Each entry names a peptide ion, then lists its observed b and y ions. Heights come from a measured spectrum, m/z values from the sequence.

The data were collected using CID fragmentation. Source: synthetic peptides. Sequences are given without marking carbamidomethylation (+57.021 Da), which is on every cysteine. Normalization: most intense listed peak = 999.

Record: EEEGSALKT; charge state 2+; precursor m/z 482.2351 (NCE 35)
BEGIN PEAKS
[248.160, 703] = y2
[259.092, 62] = b2
[353.193, 99] = y7²⁺
[361.245, 247] = y3
[388.135, 25] = b3
[417.714, 999] = y8²⁺
[422.706, 197] = b8²⁺
[432.282, 444] = y4
[519.314, 99] = y5
[532.189, 12] = b5
[576.335, 358] = y6
[603.226, 12] = b6
[705.378, 222] = y7
[716.310, 185] = b7
[834.420, 493] = y8
[844.405, 136] = b8
END PEAKS

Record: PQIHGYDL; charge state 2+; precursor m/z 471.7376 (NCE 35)
BEGIN PEAKS
[226.119, 80] = b2
[247.129, 130] = y2
[267.145, 10] = b5²⁺
[339.203, 60] = b3
[348.677, 50] = b6²⁺
[406.190, 999] = b7²⁺
[410.192, 20] = y3
[476.262, 50] = b4
[533.283, 50] = b5
[604.273, 60] = y5
[696.346, 130] = b6
[717.357, 60] = y6
[811.373, 90] = b7
[845.415, 20] = y7
END PEAKS

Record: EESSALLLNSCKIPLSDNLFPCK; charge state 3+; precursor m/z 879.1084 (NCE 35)
BEGIN PEAKS
[307.143, 30] = y2
[404.196, 460] = y3
[490.729, 70] = y8²⁺
[504.194, 20] = b5
[551.265, 240] = y4
[595.797, 649] = y10²⁺
[617.278, 50] = b6
[652.339, 40] = y11²⁺
[664.349, 40] = y5
[666.827, 60] = b12²⁺
[716.387, 150] = y12²⁺
[723.369, 220] = b13²⁺
[730.362, 100] = b7
[771.895, 40] = b14²⁺
[778.392, 60] = y6
[796.402, 60] = y13²⁺
[828.437, 90] = b15²⁺
[839.918, 100] = y14²⁺
[843.446, 110] = b8
[893.419, 70] = y7
[896.940, 160] = y15²⁺
[929.467, 20] = b17²⁺
[953.482, 250] = y16²⁺
[957.489, 30] = b9
[980.451, 220] = y8
[986.488, 60] = b18²⁺
[1010.024, 240] = y17²⁺
[1043.030, 460] = b19²⁺
[1044.521, 210] = b10
[1066.566, 130] = y18²⁺
[1093.535, 90] = y9
[1102.084, 70] = y19²⁺
[1116.564, 949] = b20²⁺
[1145.600, 60] = y20²⁺
[1189.116, 170] = y21²⁺
[1190.587, 999] = y10
[1204.551, 30] = b11
[1245.106, 30] = b22²⁺
[1303.672, 20] = y11
[1332.646, 70] = b12
[1445.730, 230] = b13
END PEAKS

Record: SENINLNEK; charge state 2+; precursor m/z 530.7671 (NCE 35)
BEGIN PEAKS
[217.082, 300] = b2
[276.155, 50] = y2
[331.125, 150] = b3
[390.198, 220] = y3
[422.730, 130] = y7²⁺
[444.209, 300] = b4
[487.251, 20] = y8²⁺
[503.282, 180] = y4
[558.252, 50] = b5
[617.325, 779] = y5
[671.336, 110] = b6
[730.409, 230] = y6
[785.379, 40] = b7
[844.452, 999] = y7
[914.421, 40] = b8
END PEAKS

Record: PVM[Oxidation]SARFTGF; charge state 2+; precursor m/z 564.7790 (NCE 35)
BEGIN PEAKS
[166.086, 20] = y1
[197.128, 200] = b2
[223.108, 60] = y2
[324.155, 40] = y3
[329.671, 30] = b6²⁺
[344.164, 230] = b3
[349.685, 10] = y6²⁺
[403.205, 70] = b7²⁺
[431.196, 100] = b4
[453.729, 390] = b8²⁺
[466.718, 100] = y8²⁺
[471.224, 70] = y4
[482.239, 250] = b9²⁺
[502.233, 70] = b5
[516.253, 270] = y9²⁺
[627.325, 140] = y5
[658.334, 110] = b6
[698.362, 160] = y6
[785.394, 599] = y7
[805.403, 140] = b7
[906.450, 90] = b8
[932.429, 999] = y8
[963.472, 60] = b9
[1031.498, 80] = y9
END PEAKS

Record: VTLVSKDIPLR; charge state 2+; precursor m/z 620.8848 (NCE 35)
BEGIN PEAKS
[201.123, 30] = b2
[288.203, 10] = y2
[314.207, 110] = b3
[371.235, 40] = y6²⁺
[385.256, 410] = y3
[413.276, 70] = b4
[414.751, 80] = y7²⁺
[428.761, 10] = b8²⁺
[464.285, 280] = y8²⁺
[477.287, 10] = b9²⁺
[498.340, 849] = y4
[500.308, 100] = b5
[520.827, 679] = y9²⁺
[571.351, 509] = y10²⁺
[613.367, 360] = y5
[628.403, 20] = b6
[741.462, 260] = y6
[743.430, 539] = b7
[828.494, 999] = y7
[856.514, 180] = b8
[927.562, 290] = y8
[1040.646, 120] = y9
[1066.651, 40] = b10
END PEAKS

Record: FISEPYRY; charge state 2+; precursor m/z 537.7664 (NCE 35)
BEGIN PEAKS
[182.081, 50] = y1
[261.160, 270] = b2
[338.182, 20] = y2
[348.192, 50] = b3
[407.690, 10] = y6²⁺
[447.229, 100] = b7²⁺
[464.232, 10] = y7²⁺
[477.234, 130] = b4
[501.246, 10] = y3
[598.298, 390] = y4
[727.341, 80] = y5
[814.373, 999] = y6
[893.452, 50] = b7
END PEAKS

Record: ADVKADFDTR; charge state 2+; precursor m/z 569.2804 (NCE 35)
BEGIN PEAKS
[175.119, 20] = y1
[276.167, 639] = y2
[391.194, 20] = y3
[414.235, 30] = b4
[426.714, 140] = y7²⁺
[476.248, 999] = y8²⁺
[485.272, 40] = b5
[533.762, 40] = y9²⁺
[538.262, 110] = y4
[600.299, 70] = b6
[653.289, 100] = y5
[724.326, 410] = y6
[747.367, 10] = b7
[852.421, 60] = y7
[862.394, 579] = b8
[951.489, 10] = y8
END PEAKS

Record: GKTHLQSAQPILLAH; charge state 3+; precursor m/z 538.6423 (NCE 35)
BEGIN PEAKS
[156.077, 20] = y1
[227.114, 40] = y2
[287.171, 10] = b3
[332.213, 380] = y6²⁺
[333.190, 50] = b6²⁺
[340.198, 40] = y3
[376.706, 20] = b7²⁺
[396.242, 20] = y7²⁺
[412.225, 160] = b8²⁺
[424.230, 40] = b4
[453.282, 150] = y4
[475.277, 20] = y9²⁺
[476.254, 949] = b9²⁺
[524.780, 30] = b10²⁺
[566.366, 50] = y5
[581.322, 70] = b11²⁺
[595.848, 20] = y11²⁺
[637.864, 60] = b12²⁺
[663.419, 999] = y6
[664.378, 370] = y12²⁺
[665.373, 110] = b6
[694.406, 40] = b13²⁺
[714.902, 70] = y13²⁺
[729.925, 80] = b14²⁺
[752.405, 20] = b7
[791.477, 50] = y7
[823.442, 80] = b8
[949.547, 20] = y9
[951.501, 170] = b9
END PEAKS

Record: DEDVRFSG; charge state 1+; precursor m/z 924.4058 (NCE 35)
BEGIN PEAKS
[360.104, 10] = b3
[466.241, 20] = y4
[565.309, 999] = y5
[615.273, 50] = b5
[680.336, 100] = y6
[762.342, 30] = b6
[809.379, 340] = y7
[849.374, 100] = b7
END PEAKS

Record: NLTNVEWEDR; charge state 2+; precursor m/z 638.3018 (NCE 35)
BEGIN PEAKS
[228.134, 233] = b2
[290.146, 82] = y2
[329.182, 96] = b3
[419.188, 164] = y3
[443.225, 41] = b4
[524.738, 110] = y8²⁺
[542.293, 383] = b5
[581.280, 68] = y9²⁺
[605.268, 356] = y4
[671.336, 110] = b6
[734.310, 766] = y5
[833.379, 246] = y6
[857.415, 68] = b7
[947.422, 452] = y7
[986.458, 41] = b8
[1048.469, 999] = y8
[1101.485, 27] = b9
END PEAKS

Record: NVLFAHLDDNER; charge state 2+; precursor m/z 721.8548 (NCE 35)
BEGIN PEAKS
[214.119, 50] = b2
[304.162, 130] = y2
[327.203, 320] = b3
[341.687, 50] = b6²⁺
[381.175, 140] = y6²⁺
[398.229, 30] = b7²⁺
[418.204, 420] = y3
[449.704, 180] = y7²⁺
[455.743, 50] = b8²⁺
[474.271, 230] = b4
[485.223, 120] = y8²⁺
[513.256, 30] = b9²⁺
[533.231, 270] = y4
[545.308, 150] = b5
[558.757, 250] = y9²⁺
[570.278, 50] = b10²⁺
[615.299, 669] = y10²⁺
[634.799, 20] = b11²⁺
[648.258, 539] = y5
[664.833, 330] = y11²⁺
[682.367, 360] = b6
[761.342, 549] = y6
[795.451, 240] = b7
[898.401, 999] = y7
[910.478, 210] = b8
[969.438, 799] = y8
[1025.505, 330] = b9
[1116.507, 549] = y9
[1139.548, 90] = b10
[1229.591, 190] = y10
[1268.591, 140] = b11
END PEAKS